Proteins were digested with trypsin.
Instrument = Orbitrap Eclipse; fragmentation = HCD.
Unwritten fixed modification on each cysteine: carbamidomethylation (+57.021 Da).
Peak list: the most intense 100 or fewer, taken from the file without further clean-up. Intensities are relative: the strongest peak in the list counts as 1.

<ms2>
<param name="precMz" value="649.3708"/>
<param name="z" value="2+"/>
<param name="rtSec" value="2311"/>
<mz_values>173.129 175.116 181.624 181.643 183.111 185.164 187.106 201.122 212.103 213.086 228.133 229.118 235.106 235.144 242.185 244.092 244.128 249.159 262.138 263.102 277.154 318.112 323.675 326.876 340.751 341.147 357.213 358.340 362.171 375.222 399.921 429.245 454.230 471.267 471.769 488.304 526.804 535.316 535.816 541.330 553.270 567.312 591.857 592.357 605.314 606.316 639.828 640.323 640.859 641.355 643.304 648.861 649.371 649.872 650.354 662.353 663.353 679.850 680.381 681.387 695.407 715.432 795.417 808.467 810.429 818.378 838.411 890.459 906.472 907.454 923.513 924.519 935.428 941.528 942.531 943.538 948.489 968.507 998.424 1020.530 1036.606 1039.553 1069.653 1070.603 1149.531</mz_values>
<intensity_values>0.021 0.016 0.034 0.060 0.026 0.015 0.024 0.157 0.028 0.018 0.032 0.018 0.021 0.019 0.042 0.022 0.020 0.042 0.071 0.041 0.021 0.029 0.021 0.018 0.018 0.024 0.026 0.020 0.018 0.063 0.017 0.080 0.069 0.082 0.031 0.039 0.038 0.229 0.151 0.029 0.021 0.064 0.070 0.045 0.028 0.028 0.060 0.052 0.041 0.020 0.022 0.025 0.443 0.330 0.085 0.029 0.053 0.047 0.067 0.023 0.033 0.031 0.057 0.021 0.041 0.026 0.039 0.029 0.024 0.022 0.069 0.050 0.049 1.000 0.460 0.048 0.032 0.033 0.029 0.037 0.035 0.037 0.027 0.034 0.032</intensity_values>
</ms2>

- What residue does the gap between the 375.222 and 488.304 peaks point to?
  The spacing comes out at 113.082. That corresponds to leucine or isoleucine (L/I), residue mass 113.084.

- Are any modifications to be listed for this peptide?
  No reportable modification.

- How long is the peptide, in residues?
  11 residues.

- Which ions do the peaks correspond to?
  262.138,y2
375.222,y3
488.304,y4
715.432,y6
941.528,y8
471.267,y8^2
535.316,y9^2
591.857,y10^2
229.118,b2
357.213,b3
810.429,b7
923.513,b8
1036.606,b9
244.128,y2-H2O
526.804,y9-NH3^2
567.312,b10-H2O^2
201.122,a2
640.859,precursor-NH3^2
649.371,precursor^2
228.133,internal NI
242.185,internal LK
244.092,internal EN
341.147,internal PEN
454.230,internal PENI
471.769,y8^2+i
535.816,y9^2+i
592.357,y10^2+i
641.355,precursor-NH3^2+i
649.872,precursor^2+i
924.519,b8+i
942.531,y8+i
943.538,y8+2i

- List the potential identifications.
  DLKPENILLDK - 0.90; alternatively DIKPENILLDK - 0.05; alternatively DLKPENLLLDK - 0.05
The sequence fits with Ile and with Leu.

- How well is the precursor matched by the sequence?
  Calc. m/z 649.3717, error -1.4 ppm.

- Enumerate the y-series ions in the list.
  y2, y3, y4, y6, y8, y9 and y10.